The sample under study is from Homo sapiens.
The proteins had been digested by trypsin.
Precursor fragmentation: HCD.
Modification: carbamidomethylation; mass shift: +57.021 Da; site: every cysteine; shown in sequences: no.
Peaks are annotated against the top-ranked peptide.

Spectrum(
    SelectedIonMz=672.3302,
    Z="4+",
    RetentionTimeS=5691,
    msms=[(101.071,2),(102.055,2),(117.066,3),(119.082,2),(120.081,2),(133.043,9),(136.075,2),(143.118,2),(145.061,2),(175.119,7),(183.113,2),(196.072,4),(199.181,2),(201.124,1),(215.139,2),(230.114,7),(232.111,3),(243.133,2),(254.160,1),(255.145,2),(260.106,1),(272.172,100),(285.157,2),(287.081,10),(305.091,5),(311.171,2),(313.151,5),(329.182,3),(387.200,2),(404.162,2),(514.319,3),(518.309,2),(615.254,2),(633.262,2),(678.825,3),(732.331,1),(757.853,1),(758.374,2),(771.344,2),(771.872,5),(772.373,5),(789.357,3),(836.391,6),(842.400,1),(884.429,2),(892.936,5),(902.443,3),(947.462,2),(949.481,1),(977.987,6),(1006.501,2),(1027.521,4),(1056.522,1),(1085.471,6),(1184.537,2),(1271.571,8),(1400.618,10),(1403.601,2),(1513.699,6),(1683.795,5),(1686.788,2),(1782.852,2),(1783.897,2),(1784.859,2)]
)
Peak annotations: {"101.071": "Imm-Q", "102.055": "Imm-E", "117.066": "a2", "120.081": "Imm-F", "133.043": "Imm-C(cam)", "136.075": "Imm-Y", "145.061": "b2", "175.119": "y1", "183.113": "VT-H2O internal", "201.124": "VT internal", "215.139": "LE-CO internal", "230.114": "TQ internal", "232.111": "CV-CO internal", "243.133": "LE internal", "254.160": "y2-H2O", "255.145": "y2-NH3", "260.106": "CV internal", "272.172": "y2", "285.157": "QVG internal", "287.081": "b3-H2O", "305.091": "b3", "311.171": "VTQ-H2O internal", "329.182": "VTQ internal", "387.200": "y3", "404.162": "b4", "615.254": "b6-H2O", "633.262": "b6", "678.825": "y10^2", "732.331": "b7", "771.344": "b8-H2O", "771.872": "y12^2", "772.373": "y12^2 M+1", "789.357": "b8", "836.391": "y13^2", "884.429": "b9-H2O", "892.936": "y14^2", "902.443": "b9", "949.481": "y15^2", "977.987": "y16^2", "1027.521": "y17^2", "1784.859": "y14"}
Hits:
  GSCVTQVGLLESVYEMFRKDDPR, probability 0.99
Mods: only the fixed ones; Calculated mass: 2685.2891 Da; Protein: DNA-dependent protein kinase catalytic subunit (PRKDC, P78527); Taxon: Homo sapiens; Stretches of unproven order: G1-S2, T5-Q6, S12-V13, Y14-D20